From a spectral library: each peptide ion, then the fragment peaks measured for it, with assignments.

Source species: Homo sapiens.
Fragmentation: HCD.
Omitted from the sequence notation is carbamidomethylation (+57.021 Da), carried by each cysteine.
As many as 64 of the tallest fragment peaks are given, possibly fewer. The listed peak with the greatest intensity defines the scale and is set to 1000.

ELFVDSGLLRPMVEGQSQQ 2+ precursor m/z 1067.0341
103.945  153
110.997  134
112.572  131
115.445  141
120.081  697 "F immonium"
125.119  135
160.418  146
212.075  134
215.140  823 "a2"
216.099  476 "internal QS"
220.419  139
223.109  259
241.081  256
243.134  1000 "b2"
247.145  236 "internal FV"
251.615  130
258.110  188 "y2-NH3"
275.135  170 "y2"
345.142  285 "y3-NH3"
362.171  477 "y3"
362.590  137
372.195  283 "b3-H2O"
388.115  149
390.203  709 "b3"
417.569  152
418.577  189
445.200  140
464.683  176
489.269  183 "b4"
493.830  170
520.919  221
577.704  178
644.418  160
748.363  147 "b7"
799.918  251
846.229  159
889.254  209
1130.613  885 "b10"
1142.530  252 "y10-NH3"
1159.584  511
1272.670  354
1303.549  250
1323.726  191
1370.731  270
1398.241  259
1442.802  375
1457.786  644 "b13"
1493.357  256
1494.795  188
1529.842  449
1586.832  652 "b14"
1627.859  340
1643.932  189
1644.815  949 "y15"
1712.057  187
1743.968  527
1771.889  628 "b16"
1858.995  326
Match probability: 99%

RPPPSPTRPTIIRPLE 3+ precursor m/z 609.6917
112.087  193 "R-NH3 immonium"
115.087  135
126.055  87
129.102  219
133.043  396
147.113  115
157.109  834
157.134  157
167.118  93 "internal PP-CO"
175.119  169
183.150  116 "internal PL-CO"
185.128  85
195.113  127 "internal PP"
211.144  109 "internal PL"
244.165  95
253.166  107
254.162  118 "b2"
294.181  87
338.182  96
341.219  160
358.198  198 "y3"
385.255  135
398.219  83
431.256  107
436.741  80 "b8-NH3^2"
438.247  273
445.254  400 "b8^2"
456.293  128
490.963  124
509.748  139
518.262  190
525.306  142 "y14^3"
535.299  302 "b5"
551.342  89
551.677  157
557.992  129
561.008  158
566.677  291
590.011  127
593.352  129
595.017  196
600.848  217 "b11^2"
603.689  263 "parent-H2O^3"
604.019  856 "parent-NH3^3"
618.305  103
627.379  127 "y5"
638.378  83 "y11-NH3^2"
657.389  133 "b12^2"
705.336  192
707.397  99
714.427  129
726.925  321 "b13-NH3^2"
738.930  283 "y13^2"
740.470  119 "y6"
778.437  106
787.458  371 "y14^2"
827.474  100 "y15-NH3^2"
835.984  1000 "y15^2"
841.518  89 "y7"
872.478  82 "b8-NH3"
875.486  929
884.511  174
938.568  765 "y8"
1035.513  157
Match probability: 99%

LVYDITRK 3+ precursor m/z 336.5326
110.071  52
119.049  41
120.081  31
129.102  36 "y1-H2O"
130.086  18 "y1-NH3"
136.075  784 "Y immonium"
147.113  45 "y1"
171.112  57
173.091  140
175.118  115
183.076  41
185.164  433 "a2"
199.107  38
199.144  33
201.086  92
201.123  49 "internal DI-CO"
207.112  18
213.159  86 "b2"
229.117  15 "internal DI"
233.091  104
235.143  306 "internal VY-CO"
241.129  15
249.098  17
251.101  128 "internal YD-CO"
259.175  98 "y4^2"
260.196  28
263.138  59 "internal VY"
276.166  68
279.096  172 "internal YD"
288.203  29
293.187  16
298.179  16
303.214  31 "y2"
312.694  16
316.690  65 "y5^2"
322.186  39
328.181  33
347.712  51
359.239  223
371.240  15 "internal ITR"
375.711  28
378.165  39 "internal VYD"
385.216  15
387.232  17 "y3-NH3"
389.254  90
389.710  35 "y6-NH3^2"
390.252  24
398.220  501 "y6^2"
404.260  312 "y3"
447.754  121 "y7^2"
472.322  278
485.253  17
486.263  42 "internal DITR"
500.320  30 "y4-NH3"
504.275  218
517.344  547 "y4"
614.358  47 "y5-H2O"
615.345  37 "y5-NH3"
632.370  1000 "y5"
649.328  16
667.341  66
694.424  47
777.431  14
795.432  284 "y6"
Match probability: 99%

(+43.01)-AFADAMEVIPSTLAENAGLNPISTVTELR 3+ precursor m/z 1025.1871
219.112  70 "internal FA"
228.133  21 "internal LN"
258.107  36 "internal ADA"
261.089  44 "internal ME"
261.155  48
262.117  420 "b2"
268.128  47 "internal PST-H2O"
286.138  55 "internal PST"
288.202  278 "y2"
332.126  37 "internal AME"
333.155  270 "b3"
334.137  366 "internal FAD"
353.217  37
360.156  33 "internal MEV"
381.212  37
399.222  58 "internal IPST"
405.175  290 "internal FADA"
417.244  64 "y3"
447.153  37 "internal DAME"
448.181  617 "b4"
470.259  39 "internal PSTLA"
476.212  56
508.289  40 "y9^2"
518.292  184 "y4"
519.218  1000 "b5"
519.286  42
546.218  36
565.317  20 "y10^2"
599.300  75 "internal PSTLAE"
617.356  95 "y5"
647.250  20
650.255  292 "b6"
665.256  181
713.345  40
718.409  108 "y6"
764.325  47
766.360  39
779.298  355 "b7"
784.376  83
786.444  37
805.438  249 "y7"
878.368  183 "b8"
911.003  63
911.498  77
937.464  51
944.488  20
954.484  41
997.561  36 "y9-H2O"
1015.573  608 "y9"
1033.524  65
1042.057  85 "y20^2"
1042.548  137
1050.524  21
1051.508  41
1068.528  81
1098.593  51 "y21^2"
1129.618  318 "y10"
1242.678  43
1243.703  34
1299.718  247 "y12"
1370.756  84 "y13"
1484.788  81 "y14"
1613.845  45 "y15"
1684.881  50 "y16"
Match probability: 99%

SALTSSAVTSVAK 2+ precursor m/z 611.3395
102.055  75
120.081  82
129.103  238 "y1-H2O"
130.086  117 "y1-NH3"
131.082  316 "a2"
136.076  248
143.081  93
143.118  104 "internal AV-CO"
147.113  247 "y1"
159.077  583 "b2"
169.134  134
171.076  75
171.113  45 "internal AV"
187.144  171 "internal LT-CO"
191.085  92
197.129  221 "internal LT-H2O"
199.108  106
200.139  123 "y2-H2O"
215.139  303 "internal LT"
218.151  184 "y2"
219.080  88
226.155  78
227.103  166
227.139  180
237.123  99
239.095  45
244.166  234 "a3"
265.118  130
272.161  387 "b3"
284.124  84
326.170  75
329.145  98
355.069  158
355.197  127 "b4-H2O"
373.209  184 "b4"
379.199  77
383.193  95
397.208  80
404.250  150 "y4"
451.724  345
505.297  269 "y5"
514.287  94
523.300  164 "y11-H2O^2"
551.803  71
560.304  44
560.807  402
567.222  122
593.325  100
602.338  211 "parent-H2O^2"
604.366  218 "y6"
626.352  314
627.356  395
675.403  257 "y7"
762.438  427 "y8"
837.489  84
849.468  1000 "y9"
893.498  45
894.517  271
914.491  107
932.493  47
950.515  960 "y10"
960.493  43
1023.552  135
1063.604  159 "y11"
Match probability: 99%

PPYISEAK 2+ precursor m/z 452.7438
110.072  31
116.004  28
119.531  24
126.056  99
127.088  81
129.103  534 "y1-H2O"
130.087  241 "y1-NH3"
136.077  91 "Y immonium"
147.113  319 "y1"
175.091  76
195.113  40 "b2"
200.141  56 "y2-H2O"
201.124  76 "y2-NH3"
218.151  808 "y2"
233.129  383 "internal PY-CO"
249.160  36
253.142  45
261.123  450 "internal PY"
283.376  38
319.863  41
358.175  71 "b3"
361.193  42
374.209  85 "internal PYI"
404.218  924 "y7^2"
434.227  364 "y4"
443.266  71 "a4"
461.237  48
471.263  106 "b4"
520.484  53
547.312  423 "y5"
558.293  52 "b5"
559.301  57
562.292  46
659.346  75 "a6"
662.313  49
669.326  58 "b6-H2O"
687.333  316 "b6"
703.376  236
710.371  430 "y6"
730.371  57
731.386  66
737.509  57
758.383  74 "b7"
789.422  65 "y7-H2O"
807.427  1000 "y7"
Match probability: 99%